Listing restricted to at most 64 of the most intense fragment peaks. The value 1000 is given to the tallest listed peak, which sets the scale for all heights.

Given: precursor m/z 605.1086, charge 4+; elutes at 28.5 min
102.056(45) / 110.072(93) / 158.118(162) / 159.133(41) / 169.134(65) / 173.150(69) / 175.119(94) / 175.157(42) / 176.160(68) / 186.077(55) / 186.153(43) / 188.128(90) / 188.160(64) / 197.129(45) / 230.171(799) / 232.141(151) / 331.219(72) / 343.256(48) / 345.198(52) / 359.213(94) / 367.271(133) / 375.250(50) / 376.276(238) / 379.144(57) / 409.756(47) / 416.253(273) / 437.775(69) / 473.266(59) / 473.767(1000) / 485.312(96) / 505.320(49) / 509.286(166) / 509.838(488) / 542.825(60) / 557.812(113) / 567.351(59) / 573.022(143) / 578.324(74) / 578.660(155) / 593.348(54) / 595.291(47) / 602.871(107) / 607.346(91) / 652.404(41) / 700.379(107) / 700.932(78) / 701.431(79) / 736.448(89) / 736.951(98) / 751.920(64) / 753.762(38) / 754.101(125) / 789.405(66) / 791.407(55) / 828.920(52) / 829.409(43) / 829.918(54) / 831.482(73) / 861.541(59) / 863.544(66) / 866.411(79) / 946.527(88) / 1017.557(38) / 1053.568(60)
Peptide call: (tmt)-EK(tmt)DDAPVADGVEK(tmt)K(tmt)
Estimated probability: 99%
Modifications: a TMT 6/10/11-plex tag on the N-terminus, a TMT 6/10/11-plex tag on K2, a TMT 6/10/11-plex tag on K13 and a TMT 6/10/11-plex tag on K14; Chemical formula: C95[13C]16H185N21[15N]4O33; Monoisotopic mass: 2416.3985 Da; Error: +2.8 ppm; Share of listed intensity explained: 61%; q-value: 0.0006; Organism: Mus musculus; Residues the ladder does not order: K2-D3, G10-E12
Matched peaks:
102.056: imm(E)
169.134: int. PV-CO
197.129: int. PV
230.171: tag ion
331.219: a1
359.213: b1
367.271: y2^2
376.276: y1
416.253: b3^2
473.767: b4^2
509.286: b5^2
509.838: y5^2
557.812: b6^2
567.351: y6^2
602.871: y7^2
607.346: b7^2
652.404: y8^2
700.379: b9^2
700.932: y9^2
701.431: y9^2 13C
736.448: y10^2
736.951: y10^2 13C
946.527: b4
1017.557: b5

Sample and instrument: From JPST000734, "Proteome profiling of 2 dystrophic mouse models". Organism: Mus musculus. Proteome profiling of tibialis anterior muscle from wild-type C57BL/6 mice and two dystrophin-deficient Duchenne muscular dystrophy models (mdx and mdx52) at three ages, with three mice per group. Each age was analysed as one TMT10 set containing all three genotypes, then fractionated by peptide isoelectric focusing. Recorded for this sample: strain: C57BL/6 background; material: tibialis anterior muscle; health: mixed: healthy and Duchenne muscular dystrophy models; time: 16 weeks of age; multiplexed genotypes: wild type, mdx, mdx52 (3 mice each); fraction: IEF fraction 45. Digestion: trypsin. Recorded with HCD fragmentation (instrument: Q Exactive).